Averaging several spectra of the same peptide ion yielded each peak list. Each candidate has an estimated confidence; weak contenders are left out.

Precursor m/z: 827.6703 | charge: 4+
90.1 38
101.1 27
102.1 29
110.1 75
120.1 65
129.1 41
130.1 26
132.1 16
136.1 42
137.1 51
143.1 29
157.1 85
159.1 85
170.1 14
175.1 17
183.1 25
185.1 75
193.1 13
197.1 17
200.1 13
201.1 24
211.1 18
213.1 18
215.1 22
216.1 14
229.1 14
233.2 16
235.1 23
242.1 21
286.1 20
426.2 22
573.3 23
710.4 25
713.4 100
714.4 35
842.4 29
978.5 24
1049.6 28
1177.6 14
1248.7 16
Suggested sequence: ALLTNVHGLNLENWQEELAQAK(deam)EPFN(deam)LGR(cit)
Confidence: speculative
Not ruled out: ALLTNVHGLNLEN(deam)WQEELAQAK(deam)EPFNLGR(cit) (speculative); ALLTN(deam)VHGLNLENWQEELAQAK(deam)EPFNLGR(cit) (speculative); ALLTNVHGLN(deam)LENWQEELAQAK(deam)EPFNLGR(cit) (speculative)
The peaks do not settle the modification site.
Identified fragments for the leading candidate: 110.1 = immonium H, 120.1 = immonium F, 157.1 = a2+, 159.1 = immonium W, 185.1 = b2+, 200.1 = b4++, 215.1 = y2-H2O+, 233.2 = y2+

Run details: The biological source of the sample is Escherichia coli. For these spectra the fragmentation method was HCD. MS2 resolution: low (0.5 m/z tolerance).